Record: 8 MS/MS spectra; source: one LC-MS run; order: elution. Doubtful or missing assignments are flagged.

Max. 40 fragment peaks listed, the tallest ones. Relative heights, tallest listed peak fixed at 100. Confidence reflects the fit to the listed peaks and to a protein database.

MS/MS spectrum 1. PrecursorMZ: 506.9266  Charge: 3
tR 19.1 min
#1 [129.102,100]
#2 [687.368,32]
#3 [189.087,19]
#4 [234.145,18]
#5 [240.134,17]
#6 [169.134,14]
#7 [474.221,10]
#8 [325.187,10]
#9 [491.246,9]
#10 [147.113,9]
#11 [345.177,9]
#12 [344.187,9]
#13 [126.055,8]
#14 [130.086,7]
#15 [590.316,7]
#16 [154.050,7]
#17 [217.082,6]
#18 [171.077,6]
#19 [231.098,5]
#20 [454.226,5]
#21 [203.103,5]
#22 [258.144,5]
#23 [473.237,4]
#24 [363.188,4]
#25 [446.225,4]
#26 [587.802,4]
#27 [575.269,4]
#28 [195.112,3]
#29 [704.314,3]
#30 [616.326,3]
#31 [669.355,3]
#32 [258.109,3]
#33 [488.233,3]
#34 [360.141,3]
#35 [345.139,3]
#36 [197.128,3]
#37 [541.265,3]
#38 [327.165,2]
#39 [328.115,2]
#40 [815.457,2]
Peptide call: SEKTEEKPVQESK [99%]
Modifications: none
Backbone bonds with an ion: 11 of 12
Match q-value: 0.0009
Observed mass: 1517.758 Da
Order taken from the database: S1-E2
Labelled peaks: 129.102: y1-H2O | 130.086: y1-NH3 | 147.113: y1 | 169.134: int PV-CO | 189.087: a2 | 197.128: int PV | 203.103: int TE-CO | 217.082: b2 | 231.098: int TE | 234.145: y2 | 240.134: int EK-H2O | 258.109: int QE | 258.144: int EK | 325.187: int PVQ | 327.165: b3-H2O | 344.187: y6^2 | 345.139: int QES | 345.177: b3 | 360.141: int TEE | 363.188: y3 | 446.225: b4 | 473.237: y4-H2O | 474.221: y4-NH3 | 488.233: int EKTE | 491.246: y4 | 541.265: int PVQES | 575.269: b5 | 587.802: y10^2 | 590.316: y5 | 669.355: y6-H2O | 687.368: y6 | 704.314: b6 | 815.457: y7

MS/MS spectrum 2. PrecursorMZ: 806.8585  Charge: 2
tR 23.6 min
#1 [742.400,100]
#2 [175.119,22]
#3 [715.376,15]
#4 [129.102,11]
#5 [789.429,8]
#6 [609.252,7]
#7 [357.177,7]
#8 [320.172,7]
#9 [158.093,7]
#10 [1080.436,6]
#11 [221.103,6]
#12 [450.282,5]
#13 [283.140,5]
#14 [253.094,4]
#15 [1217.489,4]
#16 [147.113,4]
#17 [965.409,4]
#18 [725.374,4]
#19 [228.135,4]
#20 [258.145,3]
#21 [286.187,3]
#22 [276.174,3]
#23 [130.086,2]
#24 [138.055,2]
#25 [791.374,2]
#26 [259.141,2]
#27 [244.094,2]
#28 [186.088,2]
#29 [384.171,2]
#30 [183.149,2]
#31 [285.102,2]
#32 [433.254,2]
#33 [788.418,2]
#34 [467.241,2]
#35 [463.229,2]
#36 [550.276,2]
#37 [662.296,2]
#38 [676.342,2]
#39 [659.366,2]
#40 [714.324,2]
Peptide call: NAPLHDSSENEE(+14.02)EK [40%]; or NAPLHDSSENE(+14.02)EEK [40%]; or NAPLHDSSE(+14.02)NEEEK [5%]
Observed mass: 1611.702 Da
Labelled peaks, taking the likeliest candidate: 129.102: y1-H2O | 130.086: y1-NH3 | 147.113: y1 | 158.093: a2 | 186.088: b2 | 258.145: y2-H2O | 283.140: b3 | 609.252: y10^2 | 662.296: y5 | 714.324: y12^2 | 965.409: y8 | 1080.436: y9 | 1217.489: y10

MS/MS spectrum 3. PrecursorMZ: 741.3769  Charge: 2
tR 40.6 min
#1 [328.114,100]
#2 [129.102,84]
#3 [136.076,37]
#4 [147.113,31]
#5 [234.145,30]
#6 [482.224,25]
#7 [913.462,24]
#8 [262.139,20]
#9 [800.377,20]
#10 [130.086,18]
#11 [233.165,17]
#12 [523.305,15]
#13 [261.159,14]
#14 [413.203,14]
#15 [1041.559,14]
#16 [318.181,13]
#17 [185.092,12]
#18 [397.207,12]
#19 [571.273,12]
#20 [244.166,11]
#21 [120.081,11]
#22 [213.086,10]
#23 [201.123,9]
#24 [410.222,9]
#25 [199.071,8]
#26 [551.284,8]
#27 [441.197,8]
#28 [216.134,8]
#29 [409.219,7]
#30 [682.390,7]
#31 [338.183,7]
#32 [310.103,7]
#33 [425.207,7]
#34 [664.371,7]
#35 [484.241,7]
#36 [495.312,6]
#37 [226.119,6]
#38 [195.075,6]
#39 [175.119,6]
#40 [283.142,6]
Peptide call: (+26.02)-EGDIKLTQSSYSK [85%]
Modifications: an acetaldehyde adduct on the N-terminus
Backbone bonds with an ion: 10 of 12
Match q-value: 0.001
Observed mass: 1480.739 Da
Order taken from the database: E1-G2, T7-Q8
Labelled peaks: 129.102: y1-H2O | 130.086: y1-NH3 | 136.076: imm. Y | 147.113: y1 | 185.092: a2 | 195.075: b2-H2O | 213.086: b2 | 216.134: y2-H2O | 234.145: y2 | 310.103: b3-H2O | 328.114: b3 | 397.207: y3 | 413.203: a4 | 441.197: b4 | 484.241: y4 | 551.284: b5-H2O | 571.273: y5 | 664.371: b6-H2O | 800.377: y7 | 913.462: y8 | 1041.559: y9

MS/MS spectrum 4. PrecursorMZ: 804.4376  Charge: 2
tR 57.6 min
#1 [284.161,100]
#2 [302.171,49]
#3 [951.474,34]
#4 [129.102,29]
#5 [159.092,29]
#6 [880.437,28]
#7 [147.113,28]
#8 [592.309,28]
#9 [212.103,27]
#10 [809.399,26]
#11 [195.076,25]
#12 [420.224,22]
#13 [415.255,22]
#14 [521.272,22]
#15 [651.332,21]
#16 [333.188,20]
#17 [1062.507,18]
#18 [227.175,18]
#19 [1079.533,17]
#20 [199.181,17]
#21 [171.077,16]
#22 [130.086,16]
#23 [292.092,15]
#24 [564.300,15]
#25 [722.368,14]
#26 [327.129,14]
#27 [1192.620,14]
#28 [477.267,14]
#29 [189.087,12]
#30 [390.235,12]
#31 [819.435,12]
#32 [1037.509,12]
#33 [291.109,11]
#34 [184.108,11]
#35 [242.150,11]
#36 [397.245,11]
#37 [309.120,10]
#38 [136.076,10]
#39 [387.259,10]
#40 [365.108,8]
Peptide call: STLLLQAASASSSGSVK via the M+1 peak [99%]
Modifications: none
Backbone bonds with an ion: 13 of 16
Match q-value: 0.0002
Observed mass: 1606.861 Da (M+1 peak)
Order taken from the database: S1-T2, G14-V16
Labelled peaks: 129.102: y1-H2O | 130.086: y1-NH3 | 147.113: y1 | 171.077: b2-H2O | 189.087: b2 | 199.181: int LL-CO | 227.175: int LL | 242.150: int LQ | 284.161: b3-H2O | 302.171: b3 | 387.259: a4 | 390.235: y4 | 397.245: b4-H2O | 415.255: b4 | 477.267: y5 | 564.300: y6 | 651.332: y7 | 722.368: y8 | 809.399: y9 | 880.437: y10 | 951.474: y11 | 1062.507: y12-NH3 | 1079.533: y12 | 1192.620: y13

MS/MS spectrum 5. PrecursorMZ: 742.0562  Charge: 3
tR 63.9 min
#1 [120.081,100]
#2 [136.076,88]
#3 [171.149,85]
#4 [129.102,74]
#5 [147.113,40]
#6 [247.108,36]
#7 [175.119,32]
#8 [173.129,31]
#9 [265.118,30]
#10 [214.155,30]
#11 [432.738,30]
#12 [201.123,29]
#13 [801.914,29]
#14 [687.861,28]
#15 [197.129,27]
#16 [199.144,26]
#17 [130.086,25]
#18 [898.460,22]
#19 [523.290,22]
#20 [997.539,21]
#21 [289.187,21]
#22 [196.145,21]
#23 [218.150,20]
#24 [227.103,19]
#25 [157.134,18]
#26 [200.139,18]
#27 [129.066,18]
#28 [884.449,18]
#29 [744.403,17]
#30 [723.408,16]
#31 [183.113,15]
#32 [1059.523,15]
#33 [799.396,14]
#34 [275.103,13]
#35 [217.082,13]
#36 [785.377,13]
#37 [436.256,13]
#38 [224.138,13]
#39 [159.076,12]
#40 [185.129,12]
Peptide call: VVDEEGRVIVSTSETVSFAAK via the M+1 peak [99%]
Modifications: none
Backbone bonds with an ion: 10 of 20
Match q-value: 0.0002
Observed mass: 2223.147 Da (M+1 peak)
Order taken from the database: D3-R7, V10-E14, T15-V16
Labelled peaks: 120.081: imm. F | 129.102: y1-H2O | 130.086: y1-NH3 | 147.113: y1 | 171.149: a2 | 199.144: b2 | 200.139: y2-H2O | 201.123: y2-NH3 | 217.082: int SE | 218.150: y2 | 289.187: y3 | 436.256: y4 | 523.290: y5 | 723.408: y7 | 785.377: b7 | 884.449: b8 | 997.539: b9

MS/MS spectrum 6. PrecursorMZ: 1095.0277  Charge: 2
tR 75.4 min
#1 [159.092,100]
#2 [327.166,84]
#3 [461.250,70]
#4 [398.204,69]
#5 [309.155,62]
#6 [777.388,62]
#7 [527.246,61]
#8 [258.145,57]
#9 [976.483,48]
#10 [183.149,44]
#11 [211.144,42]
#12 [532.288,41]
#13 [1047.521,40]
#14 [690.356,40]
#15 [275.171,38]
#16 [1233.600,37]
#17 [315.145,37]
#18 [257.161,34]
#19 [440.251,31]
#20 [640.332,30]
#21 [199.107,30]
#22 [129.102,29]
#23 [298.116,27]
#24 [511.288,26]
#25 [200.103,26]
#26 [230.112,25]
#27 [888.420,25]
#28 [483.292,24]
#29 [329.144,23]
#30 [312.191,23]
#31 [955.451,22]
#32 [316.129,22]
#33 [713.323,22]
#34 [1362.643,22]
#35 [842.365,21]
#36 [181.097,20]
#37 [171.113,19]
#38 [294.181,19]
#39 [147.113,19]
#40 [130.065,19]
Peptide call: LPTQAEWEWAAQSGTAWQK via the M+1 peak [99%]
Modifications: none
Backbone bonds with an ion: 15 of 18
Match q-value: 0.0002
Observed mass: 2188.041 Da (M+1 peak)
Order taken from the database: L1-P2, A11-Q12, G14-T15
Labelled peaks: 129.102: y1-H2O | 147.113: y1 | 159.092: imm. W | 171.113: int PT-CO | 181.097: int PT-H2O | 183.149: a2 | 199.107: int PT | 200.103: int QA | 211.144: b2 | 230.112: int TQ | 257.161: y2-H2O | 258.145: y2-NH3 | 275.171: y2 | 294.181: b3-H2O | 298.116: int EW-H2O | 309.155: int PTQ-H2O | 312.191: b3 | 315.145: int WQ | 316.129: int EW | 327.166: int PTQ | 329.144: int QAE | 398.204: int PTQA | 440.251: b4 | 461.250: y3 | 483.292: a5 | 511.288: b5 | 527.246: int PTQAE | 532.288: y4 | 640.332: b6 | 690.356: y6 | 713.323: int PTQAEW | 777.388: y7 | 888.420: y8-NH3 | 955.451: b8 | 976.483: y9 | 1047.521: y10 | 1233.600: y11 | 1362.643: y12

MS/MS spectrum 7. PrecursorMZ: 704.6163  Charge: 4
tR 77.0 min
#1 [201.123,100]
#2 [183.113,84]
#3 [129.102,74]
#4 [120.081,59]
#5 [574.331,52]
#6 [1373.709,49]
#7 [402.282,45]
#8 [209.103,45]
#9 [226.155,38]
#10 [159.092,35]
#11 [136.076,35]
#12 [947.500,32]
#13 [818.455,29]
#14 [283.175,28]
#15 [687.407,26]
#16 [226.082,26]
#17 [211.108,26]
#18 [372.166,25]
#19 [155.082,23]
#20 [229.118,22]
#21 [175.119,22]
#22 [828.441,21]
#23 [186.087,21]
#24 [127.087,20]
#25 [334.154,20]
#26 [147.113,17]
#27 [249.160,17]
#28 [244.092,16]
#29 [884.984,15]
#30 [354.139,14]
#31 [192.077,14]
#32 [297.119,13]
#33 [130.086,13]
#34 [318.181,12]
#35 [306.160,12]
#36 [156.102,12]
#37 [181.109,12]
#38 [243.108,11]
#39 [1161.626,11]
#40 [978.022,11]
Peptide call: EVENAGLFWIGPKPDTIEMLGDKVR via the M+1 peak [70%]; or EVEN(+0.98)AGLFWIGPKPDTIEMLGDKVR [30%]
Observed mass: 2814.436 Da (M+1 peak)
Labelled peaks, taking the likeliest candidate: 120.081: imm. F | 127.087: int GP-CO | 155.082: int GP | 159.092: imm. W | 175.119: y1 | 186.087: int NA | 201.123: a2 | 211.108: b2-H2O | 226.082: int EN-H2O | 226.155: int PK | 229.118: b2 | 243.108: int NAG | 244.092: int EN | 283.175: int GPK | 306.160: int FW-CO | 318.181: int GLF | 334.154: int FW | 402.282: y3 | 574.331: y5 | 818.455: y7 | 828.441: y15^2 | 884.984: y16^2 | 947.500: y8 | 978.022: y17^2 | 1161.626: y10 | 1373.709: y12

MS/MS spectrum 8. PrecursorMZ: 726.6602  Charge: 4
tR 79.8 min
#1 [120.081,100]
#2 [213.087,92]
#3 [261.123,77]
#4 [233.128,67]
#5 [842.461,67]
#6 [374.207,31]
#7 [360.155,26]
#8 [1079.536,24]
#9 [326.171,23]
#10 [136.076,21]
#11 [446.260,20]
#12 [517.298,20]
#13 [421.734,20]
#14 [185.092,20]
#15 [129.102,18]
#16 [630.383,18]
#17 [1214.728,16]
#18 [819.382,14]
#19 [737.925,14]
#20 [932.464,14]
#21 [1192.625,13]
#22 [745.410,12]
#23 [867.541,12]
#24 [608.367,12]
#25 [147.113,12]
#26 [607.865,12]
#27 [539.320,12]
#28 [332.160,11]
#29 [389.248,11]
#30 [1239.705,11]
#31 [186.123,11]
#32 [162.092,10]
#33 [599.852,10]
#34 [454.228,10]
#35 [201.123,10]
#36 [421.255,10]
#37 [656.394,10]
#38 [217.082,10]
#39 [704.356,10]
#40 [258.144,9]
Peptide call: ALVHNKPVLELPYLPDFLPDIAGLEK via the M+2 peak [90%]
Modifications: none
Backbone bonds with an ion: 10 of 25
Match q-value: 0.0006
Observed mass: 2902.612 Da (M+2 peak)
Order taken from the database: A1-H4, N5-L11, L14-L18, G23-E25
Labelled peaks: 120.081: imm. F | 129.102: y1-H2O | 136.076: imm. Y | 147.113: y1 | 258.144: y2-H2O | 326.171: int LPD | 360.155: int PDF | 374.207: int LPY | 421.255: b4 | 421.734: y8^2 | 446.260: y4 | 454.228: int PDIAG | 517.298: y5 | 607.865: b11^2 | 608.367: b11^2 M+1 | 630.383: y6 | 656.394: b12^2 | 737.925: b13^2 | 745.410: y7 | 842.461: y8 | 1214.728: b11

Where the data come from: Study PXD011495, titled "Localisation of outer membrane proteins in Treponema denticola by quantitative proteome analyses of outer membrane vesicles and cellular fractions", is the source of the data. The sample originates from Treponema denticola ATCC 35405. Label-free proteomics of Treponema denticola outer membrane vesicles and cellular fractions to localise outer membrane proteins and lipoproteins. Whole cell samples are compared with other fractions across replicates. SDS-PAGE for 6 min, in-gel trypsin digestion, Orbitrap (Q Exactive) LC-MS/MS, label-free quantification with MaxQuant. The protein sample was treated with trypsin for digestion. MS/MS acquired on Q Exactive.